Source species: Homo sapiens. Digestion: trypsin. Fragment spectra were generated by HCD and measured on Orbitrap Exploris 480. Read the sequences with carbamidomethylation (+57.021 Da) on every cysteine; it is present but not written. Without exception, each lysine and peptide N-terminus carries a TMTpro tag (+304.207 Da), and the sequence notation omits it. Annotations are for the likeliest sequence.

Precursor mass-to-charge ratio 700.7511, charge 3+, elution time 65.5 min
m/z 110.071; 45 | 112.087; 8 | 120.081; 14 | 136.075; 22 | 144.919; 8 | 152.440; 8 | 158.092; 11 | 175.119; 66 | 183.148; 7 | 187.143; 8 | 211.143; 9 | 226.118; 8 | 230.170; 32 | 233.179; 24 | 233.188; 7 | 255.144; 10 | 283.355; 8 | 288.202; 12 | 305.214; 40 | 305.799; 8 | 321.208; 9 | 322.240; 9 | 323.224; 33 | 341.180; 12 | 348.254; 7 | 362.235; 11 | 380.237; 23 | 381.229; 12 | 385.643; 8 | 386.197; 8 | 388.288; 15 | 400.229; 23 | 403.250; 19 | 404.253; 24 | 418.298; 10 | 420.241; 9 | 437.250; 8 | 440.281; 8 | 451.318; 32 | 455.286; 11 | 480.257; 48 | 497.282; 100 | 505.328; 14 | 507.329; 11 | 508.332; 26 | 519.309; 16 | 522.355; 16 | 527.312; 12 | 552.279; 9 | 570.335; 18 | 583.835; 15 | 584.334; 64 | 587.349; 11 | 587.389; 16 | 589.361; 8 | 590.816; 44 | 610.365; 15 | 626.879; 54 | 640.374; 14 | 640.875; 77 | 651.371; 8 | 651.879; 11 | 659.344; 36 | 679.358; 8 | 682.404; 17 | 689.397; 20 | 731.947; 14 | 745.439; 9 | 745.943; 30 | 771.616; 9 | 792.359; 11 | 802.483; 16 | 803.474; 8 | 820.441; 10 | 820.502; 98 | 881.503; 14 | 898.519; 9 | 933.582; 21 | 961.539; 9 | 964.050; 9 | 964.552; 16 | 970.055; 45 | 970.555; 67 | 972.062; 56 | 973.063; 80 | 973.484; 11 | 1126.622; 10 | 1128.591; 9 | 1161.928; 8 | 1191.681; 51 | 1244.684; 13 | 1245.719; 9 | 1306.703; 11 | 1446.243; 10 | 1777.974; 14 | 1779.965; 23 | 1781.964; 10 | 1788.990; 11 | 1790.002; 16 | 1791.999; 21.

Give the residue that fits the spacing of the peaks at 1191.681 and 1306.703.
The step is 115.022; aspartate (D) has residue mass 115.027 and matches it.

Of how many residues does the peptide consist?
14 residues long.

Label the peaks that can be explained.
  112.087 imm R-17
  158.092 y1-17
  175.119 y1
  305.214 intact tag
  362.235 b1
  400.229 y3
  455.286 b3^2
  480.257 y4-17
  497.282 y4
  527.312 b5^2
  584.334 b6^2
  610.365 y5
  640.875 b7^2
  689.397 b8^2
  745.943 b9^2
  802.483 b10^2
  803.474 y7-17
  820.502 y7
  933.582 y8
  1191.681 y11
  1306.703 y12

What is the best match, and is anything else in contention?
GKDGSNLPILPPQR
Confidence in the match: 99%
Other possibilities: none found